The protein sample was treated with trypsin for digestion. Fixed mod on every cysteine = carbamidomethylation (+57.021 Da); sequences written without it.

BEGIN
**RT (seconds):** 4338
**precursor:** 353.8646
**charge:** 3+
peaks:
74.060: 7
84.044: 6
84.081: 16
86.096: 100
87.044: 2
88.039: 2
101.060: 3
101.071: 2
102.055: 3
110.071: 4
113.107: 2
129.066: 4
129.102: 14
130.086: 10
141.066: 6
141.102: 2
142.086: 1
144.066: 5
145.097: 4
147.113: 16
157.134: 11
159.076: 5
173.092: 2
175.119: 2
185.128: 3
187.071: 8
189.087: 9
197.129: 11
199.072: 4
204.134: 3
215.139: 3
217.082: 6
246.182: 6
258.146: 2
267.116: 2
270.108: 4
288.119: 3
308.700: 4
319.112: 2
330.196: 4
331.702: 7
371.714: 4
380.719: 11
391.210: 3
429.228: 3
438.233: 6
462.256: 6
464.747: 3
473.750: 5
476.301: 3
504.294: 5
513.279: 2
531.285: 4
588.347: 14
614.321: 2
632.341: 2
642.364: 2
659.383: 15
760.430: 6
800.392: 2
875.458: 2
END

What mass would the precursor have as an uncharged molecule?
1058.572 Da, calculated as (m/z − 1.00728) × 3.

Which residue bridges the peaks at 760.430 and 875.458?
A gap of 115.028 fits aspartate (D), residue mass 115.027.

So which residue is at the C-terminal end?
K (lysine).

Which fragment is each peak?
74.060: y1 2+
84.044: E-H2O immonium
84.081: K-NH3 immonium
86.096: L/I immonium
88.039: D immonium
101.071: internal AG-CO
102.055: E immonium
129.066: internal AG
129.102: y1-H2O
130.086: y1-NH3
145.097: internal TA-CO
147.113: y1
157.134: a2
159.076: internal AD-CO
173.092: internal TA
185.128: b2
187.071: internal AD
189.087: internal DT-CO
199.072: internal DT-H2O
217.082: internal DT
258.146: y2-H2O
270.108: internal ADT-H2O
288.119: internal ADT
330.196: y6 2+
371.714: y7-H2O 2+
380.719: y7 2+
429.228: y8-H2O 2+
438.233: y8 2+
464.747: y9-H2O 2+
473.750: y9 2+
588.347: y5
659.383: y6
760.430: y7
875.458: y8

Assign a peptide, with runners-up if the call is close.
IADTAGRVEK
Conf.: 99%

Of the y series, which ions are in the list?
y1, y5, y6, y7, y8 and y9.

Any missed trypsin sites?
n = 1; after R7.